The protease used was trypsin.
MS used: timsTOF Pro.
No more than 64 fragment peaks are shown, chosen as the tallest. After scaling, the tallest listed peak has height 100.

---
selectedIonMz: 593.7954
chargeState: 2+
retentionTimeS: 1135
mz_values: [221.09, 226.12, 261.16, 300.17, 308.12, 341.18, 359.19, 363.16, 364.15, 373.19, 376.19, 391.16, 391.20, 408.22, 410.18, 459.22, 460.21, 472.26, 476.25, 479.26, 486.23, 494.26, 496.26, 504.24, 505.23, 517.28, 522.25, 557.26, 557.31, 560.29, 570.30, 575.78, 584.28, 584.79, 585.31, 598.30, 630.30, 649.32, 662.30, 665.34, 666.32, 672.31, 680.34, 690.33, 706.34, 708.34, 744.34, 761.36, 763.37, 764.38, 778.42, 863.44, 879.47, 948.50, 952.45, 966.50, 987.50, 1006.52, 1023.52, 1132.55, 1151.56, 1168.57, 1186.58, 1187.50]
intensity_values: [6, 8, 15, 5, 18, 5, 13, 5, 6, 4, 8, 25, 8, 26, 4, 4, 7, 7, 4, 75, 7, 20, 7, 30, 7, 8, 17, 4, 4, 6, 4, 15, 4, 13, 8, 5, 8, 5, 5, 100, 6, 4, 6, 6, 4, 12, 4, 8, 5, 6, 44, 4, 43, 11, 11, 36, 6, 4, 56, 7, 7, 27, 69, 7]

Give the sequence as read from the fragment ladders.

The 2+ precursor ion, m/z 593.7954, has neutral mass 1185.576 Da.

y ions, from the C-terminus, starting at water plus a proton (19.018):
y2 261.16: +242.14 = maybe E + L/I, or K + N; order not shown
y3 408.22: +147.06 = F
y4 479.26: +71.04 = A
y5 665.34: +186.08 = W
y6 778.42: +113.08 = L/I
y7 879.47: +101.05 = T
y8 966.50: +87.03 = S
y9 1023.52: +57.02 = G
MH+ minus the last y ion: 163.06 = Y

b ions in order from the N-terminus, measured from a proton (1.007):
b2 221.09: +220.08 = maybe G + Y; order not shown
b3 308.12: +87.03 = S
b5 522.25: +214.13 = maybe L/I + T; order not shown
b6 708.34: +186.09 = W

Putting the steps together: YGSTLWAF(242.14 Da). This is not a full sequence. Mass does not tell L from I, so L stands for either.

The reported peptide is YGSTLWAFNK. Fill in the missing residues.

242.14 Da is NK, whose residues add up to 242.138.
Total: 1185.582 Da calculated, 1185.576 Da from the precursor.

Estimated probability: 99%
Interpreted peaks: 665.34 y5+, 479.26 y4+, 1186.58 precursor+, 1023.52 y9+, 778.42 y6+, 879.47 y7+, 966.50 y8+, 504.24 b5-H2O+, 408.22 y3+, 391.16 b4-H2O+, 494.26 a5+, 308.12 b3+, 522.25 b5+, 261.16 y2+, 584.79 precursor-H2O++, 359.19 internal GSTL, 708.34 b6+, 948.50 y8-H2O+, 761.36 b7-H2O+, 391.20 y3-NH3+, 472.26 internal TLWA, 690.33 b6-H2O+, 680.34 a6+, 221.09 b2+, 1006.52 y9-NH3+